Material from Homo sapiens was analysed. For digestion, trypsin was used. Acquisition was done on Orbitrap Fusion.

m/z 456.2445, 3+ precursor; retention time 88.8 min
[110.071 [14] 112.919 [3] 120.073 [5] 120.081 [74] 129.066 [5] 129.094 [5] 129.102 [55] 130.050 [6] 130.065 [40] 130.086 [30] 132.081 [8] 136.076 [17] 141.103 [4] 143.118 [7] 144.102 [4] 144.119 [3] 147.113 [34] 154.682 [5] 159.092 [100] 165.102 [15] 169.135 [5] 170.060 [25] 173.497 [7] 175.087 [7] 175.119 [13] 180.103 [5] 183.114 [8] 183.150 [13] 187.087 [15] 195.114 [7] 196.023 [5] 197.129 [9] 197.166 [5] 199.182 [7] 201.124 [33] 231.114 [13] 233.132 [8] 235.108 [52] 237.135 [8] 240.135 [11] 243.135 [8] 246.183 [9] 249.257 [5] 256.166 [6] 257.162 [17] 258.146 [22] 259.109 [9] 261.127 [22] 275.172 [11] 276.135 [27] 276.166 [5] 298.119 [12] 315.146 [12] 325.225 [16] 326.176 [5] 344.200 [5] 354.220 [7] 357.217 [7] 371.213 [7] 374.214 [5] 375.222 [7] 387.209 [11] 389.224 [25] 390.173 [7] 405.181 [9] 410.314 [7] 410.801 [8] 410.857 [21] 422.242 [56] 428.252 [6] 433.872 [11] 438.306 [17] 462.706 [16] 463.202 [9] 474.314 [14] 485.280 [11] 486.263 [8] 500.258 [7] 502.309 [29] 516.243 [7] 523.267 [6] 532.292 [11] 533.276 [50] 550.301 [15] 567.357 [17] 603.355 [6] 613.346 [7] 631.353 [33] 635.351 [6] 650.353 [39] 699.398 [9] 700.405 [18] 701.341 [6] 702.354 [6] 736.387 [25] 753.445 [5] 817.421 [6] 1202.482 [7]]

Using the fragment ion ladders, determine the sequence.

The uncharged mass of the precursor at m/z 456.2445 (3+) is 1365.712 Da.

From the C-terminus, the y series, with water plus one proton (19.018) as its origin:
y1 147.113: +128.095 = K
y2 275.172: +128.059 = Q
y3 422.242: +147.070 = F
y4 550.301: +128.059 = Q
y5 736.387: +186.086 = W
Gap from the last y ion to MH+: 630.33 = a stretch of undetermined residues

b series, read from the N-terminus, beginning at a proton (1.007):
b ion 389.224: +388.217 = a stretch of undetermined residues
b ion 502.309: +113.085 = L/I
b ion 631.353: +129.044 = E
b ion 817.421: +186.068 = W

Together the steps give {388.217}LEWQFQK, with each open stretch written as its mass. Each L may be isoleucine.

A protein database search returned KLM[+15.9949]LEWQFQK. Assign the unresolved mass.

KLM[+15.9949] accounts for the 388.217 gap (calc. 388.214).
Total: 1365.711 Da calculated, 1365.712 Da from the precursor.

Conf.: 0.99
Peaks accounted for: immonium F = 120.08, y1-H2O = 129.10, y1-NH3 = 130.09, y1 = 147.11, immonium W = 159.09, b3^2 = 195.11, y2-H2O = 257.16, y2-NH3 = 258.15, y2 = 275.17, b3-CH4SO = 325.23, b3-H2O = 371.21, int LM[+15.9949]L = 374.21, b3 = 389.22, int M[+15.9949]LE = 390.17, y3 = 422.24, b4-CH4SO = 438.31, a4 = 474.31, b4-NH3 = 485.28, b4 = 502.31, y4-H2O = 532.29, y4-NH3 = 533.28, y4 = 550.30, a5 = 603.36, b5-H2O = 613.35, b5 = 631.35, y5 = 736.39, b6 = 817.42